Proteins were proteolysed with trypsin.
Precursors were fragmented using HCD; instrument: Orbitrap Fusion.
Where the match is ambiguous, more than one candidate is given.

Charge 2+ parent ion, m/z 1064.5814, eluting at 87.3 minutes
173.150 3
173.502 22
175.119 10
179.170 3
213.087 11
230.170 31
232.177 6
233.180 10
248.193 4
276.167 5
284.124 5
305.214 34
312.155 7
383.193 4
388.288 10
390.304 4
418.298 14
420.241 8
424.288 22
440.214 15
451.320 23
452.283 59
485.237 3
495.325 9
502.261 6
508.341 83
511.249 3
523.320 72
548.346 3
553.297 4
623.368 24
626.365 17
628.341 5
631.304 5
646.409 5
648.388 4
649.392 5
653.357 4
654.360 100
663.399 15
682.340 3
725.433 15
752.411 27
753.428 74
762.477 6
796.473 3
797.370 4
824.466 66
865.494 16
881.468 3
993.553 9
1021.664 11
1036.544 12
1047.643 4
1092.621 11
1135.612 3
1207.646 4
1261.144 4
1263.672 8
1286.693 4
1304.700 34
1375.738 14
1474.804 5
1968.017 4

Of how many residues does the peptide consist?
Residue count: 14.

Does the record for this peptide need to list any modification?
Yes - a TMTpro tag on the N-terminus and a TMTpro tag on K14.

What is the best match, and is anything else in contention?
(+304.21)-FAMVAPDVQIEDGK(+304.21) (high)

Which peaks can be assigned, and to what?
{"451.320": "y(1)", "508.341": "y(2)", "623.368": "y(3)", "752.411": "y(4)", "865.494": "y(5)", "993.553": "y(6)", "1092.621": "y(7)", "1207.646": "y(8)", "1304.700": "y(9)", "1375.738": "y(10)", "1474.804": "y(11)", "452.283": "b(1)", "523.320": "b(2)", "654.360": "b(3)", "753.428": "b(4)", "824.466": "b(5)", "1036.544": "b(7)", "1135.612": "b(8)", "1263.672": "b(9)", "1286.693": "y(9)-H2O", "424.288": "a(1)", "495.325": "a(2)", "626.365": "a(3)", "725.433": "a(4)", "796.473": "a(5)", "213.087": "PD internal", "284.124": "APD internal", "312.155": "PDV internal", "383.193": "VAPD internal", "440.214": "PDVQ internal", "553.297": "PDVQI internal", "682.340": "PDVQIE internal", "305.214": "whole tag"}

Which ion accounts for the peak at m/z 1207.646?
The ion y(8) gives the peak at m/z 1207.646; it corresponds to the last 8 residues (DVQIEDGK), charge 1+.

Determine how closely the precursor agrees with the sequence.
The calculated m/z equals 1064.5838; accordingly, the error equals -2.3 ppm.

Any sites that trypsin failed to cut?
It has none.